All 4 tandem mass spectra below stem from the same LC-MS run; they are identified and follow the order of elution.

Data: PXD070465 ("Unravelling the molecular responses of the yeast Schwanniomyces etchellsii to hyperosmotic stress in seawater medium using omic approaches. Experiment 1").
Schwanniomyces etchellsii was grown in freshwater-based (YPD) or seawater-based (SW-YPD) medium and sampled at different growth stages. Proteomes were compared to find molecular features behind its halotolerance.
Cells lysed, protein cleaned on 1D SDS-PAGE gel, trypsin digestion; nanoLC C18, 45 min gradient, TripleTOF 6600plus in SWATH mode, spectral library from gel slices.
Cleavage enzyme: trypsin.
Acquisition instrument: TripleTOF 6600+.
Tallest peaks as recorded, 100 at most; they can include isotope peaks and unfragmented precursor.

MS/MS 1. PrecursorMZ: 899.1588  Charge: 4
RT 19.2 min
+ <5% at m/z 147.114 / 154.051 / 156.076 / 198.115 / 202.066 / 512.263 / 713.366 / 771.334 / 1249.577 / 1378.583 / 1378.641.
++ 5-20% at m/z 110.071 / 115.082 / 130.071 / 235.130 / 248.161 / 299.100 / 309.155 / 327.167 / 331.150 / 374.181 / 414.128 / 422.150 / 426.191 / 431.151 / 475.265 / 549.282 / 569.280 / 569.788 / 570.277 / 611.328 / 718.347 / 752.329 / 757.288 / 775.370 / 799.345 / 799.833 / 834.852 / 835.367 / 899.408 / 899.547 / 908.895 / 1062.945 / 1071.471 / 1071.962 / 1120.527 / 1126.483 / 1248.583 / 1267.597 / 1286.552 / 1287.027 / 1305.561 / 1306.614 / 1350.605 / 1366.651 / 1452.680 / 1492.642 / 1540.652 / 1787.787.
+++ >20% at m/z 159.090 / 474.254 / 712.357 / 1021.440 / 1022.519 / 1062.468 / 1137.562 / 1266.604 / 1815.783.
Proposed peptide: NC(cam)FPHHGYIHNYGAFPQTWEDPNVTHPETK, probability 90%
Calculated monoisotopic mass: 3592.6007 Da
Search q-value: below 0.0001
Stretches of unproven order: N1-F3, P4-I9, H10-Y12, P16-T18, P22-V24, T25-H26, P27-E28
Marked peaks:
immonium H 110.071
y1 147.114
immonium W 159.090
y2 248.161
int(PQT-18) 309.155
int(PQT) 327.167
b3 422.150
y4 474.254
int(PNVTH) 549.282
y10^2 569.280
y6 712.357
y6 13C 713.366
b13^2 799.345
b14^2 834.852
y9 1022.519
b18-18^2 1062.468
b18-17^2 1062.945
b18^2 1071.471
y10-17 1120.527
b9 1126.483
y10 1137.562
y11-18 1248.583
y11-18 13C 1249.577
y11 1266.604
y11 13C 1267.597
b21^2 1286.552
y12 1452.680
b12 1540.652
a15 1787.787
b15 1815.783

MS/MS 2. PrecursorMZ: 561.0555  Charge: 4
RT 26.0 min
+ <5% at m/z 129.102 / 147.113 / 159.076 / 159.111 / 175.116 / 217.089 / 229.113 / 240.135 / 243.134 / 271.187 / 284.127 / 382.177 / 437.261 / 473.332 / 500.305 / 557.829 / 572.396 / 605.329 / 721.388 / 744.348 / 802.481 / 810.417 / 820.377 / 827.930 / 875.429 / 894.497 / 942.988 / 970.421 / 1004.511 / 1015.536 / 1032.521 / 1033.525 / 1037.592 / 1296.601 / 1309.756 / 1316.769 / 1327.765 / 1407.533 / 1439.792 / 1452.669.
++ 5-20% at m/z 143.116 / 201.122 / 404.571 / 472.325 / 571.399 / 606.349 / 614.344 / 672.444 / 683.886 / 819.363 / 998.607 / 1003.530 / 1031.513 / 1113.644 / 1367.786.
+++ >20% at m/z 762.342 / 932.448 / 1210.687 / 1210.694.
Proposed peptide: FDREVDIGVPDAAGRLEILR, probability 90%
Calculated monoisotopic mass: 2240.1913 Da
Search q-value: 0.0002
Stretches of unproven order: F1-D6, A12-L19
Marked peaks:
y1 175.116
y12^3 437.261
y13^2 683.886
b6 762.342
b7 875.429
b8 932.448
y9 998.607
b9 1031.513
b9 13C 1032.521
b9 13C2 1033.525
y10 1113.644
y11 1210.687
b12-18 1296.601
y12 1309.756

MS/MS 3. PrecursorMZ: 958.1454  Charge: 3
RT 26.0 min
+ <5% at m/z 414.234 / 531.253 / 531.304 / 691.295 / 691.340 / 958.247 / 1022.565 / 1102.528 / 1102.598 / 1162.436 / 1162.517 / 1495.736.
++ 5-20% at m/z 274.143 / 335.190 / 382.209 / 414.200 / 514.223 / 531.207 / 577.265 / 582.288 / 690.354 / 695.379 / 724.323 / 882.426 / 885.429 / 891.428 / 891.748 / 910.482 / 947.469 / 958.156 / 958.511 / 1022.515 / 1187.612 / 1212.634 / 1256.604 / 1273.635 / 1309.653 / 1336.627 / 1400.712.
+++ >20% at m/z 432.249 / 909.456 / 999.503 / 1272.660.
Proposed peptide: SVSISGSPNAVSTSPTQSYLSQYVPTSK, probability 90%
Calculated monoisotopic mass: 2871.4138 Da
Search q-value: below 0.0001
Stretches of unproven order: S1-S3, I4-N9, A10-V11, S12-T13, S14-T16, S18-Y19, S21-Y23, T26-K28
Marked peaks:
b3 274.143
y3 335.190
int(PNAV) 382.209
int(SPTQ) 414.200
y4-18 414.234
y4 432.249
y5 531.304
int(PTQSY) 577.265
b10-18 882.426
y16-17^2 885.429
y8 909.456
precursor^3 958.156
b11 999.503
y19^2 1022.515
y9 1022.565
b13 1187.612
b14-18 1256.604
y11 1272.660
y12 1400.712

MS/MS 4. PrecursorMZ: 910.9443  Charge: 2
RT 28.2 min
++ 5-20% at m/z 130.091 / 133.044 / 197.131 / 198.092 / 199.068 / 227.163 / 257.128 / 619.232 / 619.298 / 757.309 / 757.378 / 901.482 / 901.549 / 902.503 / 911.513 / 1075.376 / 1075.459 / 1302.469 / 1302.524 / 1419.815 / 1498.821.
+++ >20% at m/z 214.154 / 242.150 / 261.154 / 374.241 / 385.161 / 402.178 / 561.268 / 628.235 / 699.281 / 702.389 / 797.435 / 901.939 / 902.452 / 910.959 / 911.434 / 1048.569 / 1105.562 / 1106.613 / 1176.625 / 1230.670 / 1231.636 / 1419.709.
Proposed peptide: QLC(cam)ENAGFDGIELLNK, probability 90%
Calculated monoisotopic mass: 1819.8774 Da
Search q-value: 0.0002
Stretches of unproven order: Q1-L2, E4-N5, A6-G7, D9-L13, N15-K16
Marked peaks:
immonium C(cam) 133.044
a2 214.154
b2 242.150
y2 261.154
y3 374.241
b3-17 385.161
b3 402.178
b5-17 628.235
b6-17 699.281
y8 901.482
precursor-18^2 901.939
y9 1048.569
y11 1176.625
y13 1419.709